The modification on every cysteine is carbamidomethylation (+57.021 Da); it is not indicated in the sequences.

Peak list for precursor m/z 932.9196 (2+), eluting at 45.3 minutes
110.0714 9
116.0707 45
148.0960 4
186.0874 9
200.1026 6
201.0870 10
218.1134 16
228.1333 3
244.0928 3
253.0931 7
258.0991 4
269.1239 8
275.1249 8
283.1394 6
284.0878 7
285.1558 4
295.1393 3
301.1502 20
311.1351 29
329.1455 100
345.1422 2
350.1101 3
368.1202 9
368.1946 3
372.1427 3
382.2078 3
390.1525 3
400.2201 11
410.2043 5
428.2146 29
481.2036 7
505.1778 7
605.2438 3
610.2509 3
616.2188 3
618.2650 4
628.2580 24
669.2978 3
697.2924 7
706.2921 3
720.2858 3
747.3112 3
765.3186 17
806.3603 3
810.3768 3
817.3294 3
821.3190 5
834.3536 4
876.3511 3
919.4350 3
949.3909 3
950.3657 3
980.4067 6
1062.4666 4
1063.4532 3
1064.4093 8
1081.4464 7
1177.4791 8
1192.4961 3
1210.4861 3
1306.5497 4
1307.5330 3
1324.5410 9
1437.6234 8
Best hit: [+28.0313]-DGQVINETSQHHDDLE
Certainty: 90%
Competing matches: none
Modified residues: dimethylation on the N-terminus; Calculated monoisotopic mass: 1863.8235 Da; Protein: Vimentin (Vim, P20152); Position in protein: 451-466; Precursor neutral mass: 1863.825 Da; Stretches of unproven order: D1-G2, S9-Q10, H12-E16
Peak labels:
* 110.07 = Imm-H
* 116.07 = a1
* 186.09 = int(GQ)
* 201.09 = b2
* 228.13 = int(QV)
* 244.09 = int(NE)
* 253.09 = int(HD)
* 275.12 = int(HH)
* 285.16 = int(GQV)
* 301.15 = a3
* 311.14 = b3-H2O
* 329.15 = b3
* 345.14 = int(NET)
* 368.12 = int(HDD)
* 390.15 = int(HHD)
* 400.22 = a4
* 410.20 = b4-H2O
* 428.21 = b4
* 481.20 = int(HDDL)
* 505.18 = int(HHDD)
* 610.25 = y5-H2O
* 628.26 = y5
* 747.31 = y6-H2O
* 765.32 = y6
* 876.35 = y7-NH3
* 980.41 = y8
* 1063.45 = y9-H2O
* 1081.45 = y9
* 1192.50 = y10-H2O
* 1210.49 = y10
* 1324.54 = y11
* 1437.62 = y12

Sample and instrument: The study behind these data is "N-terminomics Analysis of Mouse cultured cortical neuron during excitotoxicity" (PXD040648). Taxonomy: Mus musculus. The sample: strain: C57BL/6; material: primary cortical neurons (embryonic, 7 days in vitro); medium: neurobasal medium with B27; extract: N-terminal peptide enrichment (TAILS); fraction: fraction 1. The proteins had been digested by trypsin. Run on LTQ Orbitrap, fragmented with HCD.